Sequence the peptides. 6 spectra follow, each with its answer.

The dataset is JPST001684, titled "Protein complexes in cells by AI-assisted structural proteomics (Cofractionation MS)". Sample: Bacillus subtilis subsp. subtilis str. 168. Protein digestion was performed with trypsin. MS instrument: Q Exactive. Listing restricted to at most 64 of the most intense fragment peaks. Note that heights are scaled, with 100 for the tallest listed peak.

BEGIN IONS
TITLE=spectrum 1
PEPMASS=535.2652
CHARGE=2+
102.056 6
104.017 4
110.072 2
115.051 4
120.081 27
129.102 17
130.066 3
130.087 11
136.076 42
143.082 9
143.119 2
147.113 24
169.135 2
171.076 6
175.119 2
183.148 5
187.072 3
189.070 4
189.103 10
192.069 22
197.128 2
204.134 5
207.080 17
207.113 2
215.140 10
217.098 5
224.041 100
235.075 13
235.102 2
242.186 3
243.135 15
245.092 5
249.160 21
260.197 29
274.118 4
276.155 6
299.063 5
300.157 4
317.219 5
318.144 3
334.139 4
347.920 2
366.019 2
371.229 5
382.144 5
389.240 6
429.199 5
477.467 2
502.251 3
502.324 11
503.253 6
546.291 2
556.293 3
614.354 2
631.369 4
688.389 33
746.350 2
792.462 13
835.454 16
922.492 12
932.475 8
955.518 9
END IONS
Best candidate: M[Oxidation]SFGELELK
Probability correct: 99%
Share of listed intensity explained: 42%
Fragment matches: y1 147.113 | y2 260.197 | y3 389.240 | y4 502.324 | y5 631.369 | y6 688.389 | y7 835.454 | y8 922.492 | b2 235.075 | b3 382.144 | y1-H2O 129.102 | y1-NH3 130.087 | y2-H2O 242.186 | y3-H2O 371.229 | b2-CH4SO 171.076 | b3-CH4SO 318.144 | a2 207.080 | int(GEL) 300.157 | int(FGE) 334.139 | int(GELE) 429.199 | imm. E 102.056 | imm. F 120.081

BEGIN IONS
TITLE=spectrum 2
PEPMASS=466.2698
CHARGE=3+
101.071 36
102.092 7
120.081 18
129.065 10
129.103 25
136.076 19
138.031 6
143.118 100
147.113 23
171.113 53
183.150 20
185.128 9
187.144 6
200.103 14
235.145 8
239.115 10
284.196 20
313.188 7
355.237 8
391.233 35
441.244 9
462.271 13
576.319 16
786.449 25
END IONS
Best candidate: AVIAQQPINAPFK
Probability correct: 99%
Share of listed intensity explained: 83%
Fragment matches: y1 147.113 | y3 391.233 | y4 462.271 | y5 576.319 | y7 786.449 | b2 171.113 | b3 284.196 | b4 355.237 | y1-H2O 129.103 | a2 143.118 | int(IA) 185.128 | int(AQ) 200.103 | int(IAQ) 313.188 | int(IAQQ) 441.244 | imm. Q 101.071 | imm. F 120.081

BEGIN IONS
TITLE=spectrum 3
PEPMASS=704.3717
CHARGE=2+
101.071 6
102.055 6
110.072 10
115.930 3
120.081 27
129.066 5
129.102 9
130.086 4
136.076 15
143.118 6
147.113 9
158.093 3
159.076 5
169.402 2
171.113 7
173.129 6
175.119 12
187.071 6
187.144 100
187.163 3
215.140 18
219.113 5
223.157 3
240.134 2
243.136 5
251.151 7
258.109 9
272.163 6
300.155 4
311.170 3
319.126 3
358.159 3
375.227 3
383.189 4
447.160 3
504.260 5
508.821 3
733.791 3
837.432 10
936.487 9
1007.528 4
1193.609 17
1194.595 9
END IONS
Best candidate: TLGEAVSFVEEVK
Probability correct: 99%
Share of listed intensity explained: 71%
Fragment matches: y1 147.113 | y3 375.227 | y4 504.260 | y7 837.432 | y8 936.487 | y9 1007.528 | y11 1193.609 | b2 215.140 | b3 272.163 | y1-H2O 129.102 | y1-NH3 130.086 | b4-H2O 383.189 | a2 187.144 | int(LG-CO) 143.118 | int(GE-CO) 159.076 | int(LG) 171.113 | int(GE) 187.071 | int(GEA) 258.109 | int(LGE) 300.155 | int(VEE) 358.159 | imm. E 102.055 | imm. F 120.081

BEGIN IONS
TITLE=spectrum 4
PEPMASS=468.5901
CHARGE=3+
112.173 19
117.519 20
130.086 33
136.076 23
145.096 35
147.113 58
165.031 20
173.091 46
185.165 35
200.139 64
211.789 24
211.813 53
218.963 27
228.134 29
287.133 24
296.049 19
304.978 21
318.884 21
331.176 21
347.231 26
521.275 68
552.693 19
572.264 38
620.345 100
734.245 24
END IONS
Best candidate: TANIGDVIVC[+71.0371]TVK
Probability correct: 90%
Fragment matches: y1 147.113 | y3 347.231 | y4 521.275 | y5 620.345 | b2 173.091 | b3 287.133 | b6 572.264 | y1-NH3 130.086 | a2 145.096 | int(NI-CO) 200.139 | int(NI) 228.134

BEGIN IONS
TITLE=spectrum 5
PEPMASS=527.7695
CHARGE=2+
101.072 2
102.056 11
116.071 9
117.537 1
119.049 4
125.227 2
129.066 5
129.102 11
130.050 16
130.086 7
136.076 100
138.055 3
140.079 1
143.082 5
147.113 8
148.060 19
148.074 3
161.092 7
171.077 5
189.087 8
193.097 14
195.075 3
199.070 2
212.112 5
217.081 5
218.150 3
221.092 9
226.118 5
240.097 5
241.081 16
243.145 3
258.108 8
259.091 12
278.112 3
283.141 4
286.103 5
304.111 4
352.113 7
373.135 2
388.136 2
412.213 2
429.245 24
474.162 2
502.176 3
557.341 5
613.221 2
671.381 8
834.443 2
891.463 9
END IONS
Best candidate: YGYNKPNAK
Probability correct: 99%
Share of listed intensity explained: 53%
Fragment matches: y1 147.113 | y2 218.150 | y4 429.245 | y5 557.341 | y6 671.381 | y7 834.443 | y8 891.463 | b2 221.092 | y1-H2O 129.102 | y1-NH3 130.086 | y4-NH3 412.213 | a2 193.097 | int(NK) 243.145 | int(YN) 278.112 | int(PNA) 283.141 | imm. Y 136.076

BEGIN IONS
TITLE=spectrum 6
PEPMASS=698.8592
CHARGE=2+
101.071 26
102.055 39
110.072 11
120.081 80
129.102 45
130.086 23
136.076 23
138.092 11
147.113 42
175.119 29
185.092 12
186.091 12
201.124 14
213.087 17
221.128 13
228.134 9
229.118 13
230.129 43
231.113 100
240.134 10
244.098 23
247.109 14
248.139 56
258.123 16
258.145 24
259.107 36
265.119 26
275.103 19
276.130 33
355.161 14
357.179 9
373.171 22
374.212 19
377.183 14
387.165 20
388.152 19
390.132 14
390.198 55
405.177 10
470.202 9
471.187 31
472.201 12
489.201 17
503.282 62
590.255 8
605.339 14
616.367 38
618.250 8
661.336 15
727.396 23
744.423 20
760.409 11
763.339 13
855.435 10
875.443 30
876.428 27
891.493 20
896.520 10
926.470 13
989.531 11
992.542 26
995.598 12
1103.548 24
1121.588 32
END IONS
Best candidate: QFETFQILNEK
Probability correct: 99%
Share of listed intensity explained: 56%
Fragment matches: y1 147.113 | y3 390.198 | y4 503.282 | y5 616.367 | y6 744.423 | y7 891.493 | y8 992.542 | y9 1121.588 | b3 405.177 | y1-H2O 129.102 | y1-NH3 130.086 | y2-H2O 258.145 | y3-NH3 373.171 | y6-NH3 727.396 | b2-H2O 258.123 | b2-NH3 259.107 | b3-H2O 387.165 | b3-NH3 388.152 | b4-NH3 489.201 | b6-H2O 763.339 | b7-H2O 876.428 | b9-H2O 1103.548 | a1 101.071 | a2 248.139 | a3 377.183 | int(LN) 228.134 | int(LNE) 357.179 | imm. E 102.055 | imm. F 120.081